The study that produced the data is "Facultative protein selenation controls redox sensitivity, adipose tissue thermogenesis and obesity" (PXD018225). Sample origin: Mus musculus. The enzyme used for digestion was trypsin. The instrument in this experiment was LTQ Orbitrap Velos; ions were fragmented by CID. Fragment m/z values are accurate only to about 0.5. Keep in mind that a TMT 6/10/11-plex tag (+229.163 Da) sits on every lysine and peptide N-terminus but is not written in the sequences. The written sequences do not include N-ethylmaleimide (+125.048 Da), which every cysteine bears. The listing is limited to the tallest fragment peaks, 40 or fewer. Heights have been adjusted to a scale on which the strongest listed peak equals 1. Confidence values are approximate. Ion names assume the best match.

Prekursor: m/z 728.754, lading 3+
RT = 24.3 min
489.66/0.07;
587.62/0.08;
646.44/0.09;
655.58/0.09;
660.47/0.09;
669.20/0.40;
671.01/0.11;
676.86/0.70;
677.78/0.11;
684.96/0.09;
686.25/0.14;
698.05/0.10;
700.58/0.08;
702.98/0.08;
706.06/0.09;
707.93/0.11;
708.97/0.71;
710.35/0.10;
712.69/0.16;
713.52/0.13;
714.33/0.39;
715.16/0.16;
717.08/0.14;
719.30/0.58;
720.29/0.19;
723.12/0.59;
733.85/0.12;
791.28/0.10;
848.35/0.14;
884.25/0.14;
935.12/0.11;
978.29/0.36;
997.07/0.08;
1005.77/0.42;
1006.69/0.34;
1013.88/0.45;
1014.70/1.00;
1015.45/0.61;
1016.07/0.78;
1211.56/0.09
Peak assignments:
489.66	y8³⁺
587.62	y6²⁺
669.20	y7²⁺
671.01	b11³⁺
684.96	b7²⁺
719.30	b4
720.29	b4 M+1
723.12	parent-H2O³⁺
733.85	y8²⁺
791.28	y9²⁺
848.35	b5
884.25	y10²⁺
1005.77	b11²⁺
Hits: {"STWDEYKGNLKR": "very strong"}
Molecular formula: C90[13C]12H161N22[15N]3O27
Bonds covered: 7 of 11
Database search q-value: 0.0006
Source protein: Lipoyl synthase, mitochondrial (Lias, Q99M04)
Protein positions: 56-67
Protein's organism: Mus musculus
Precursor neutral mass: 2183.240 Da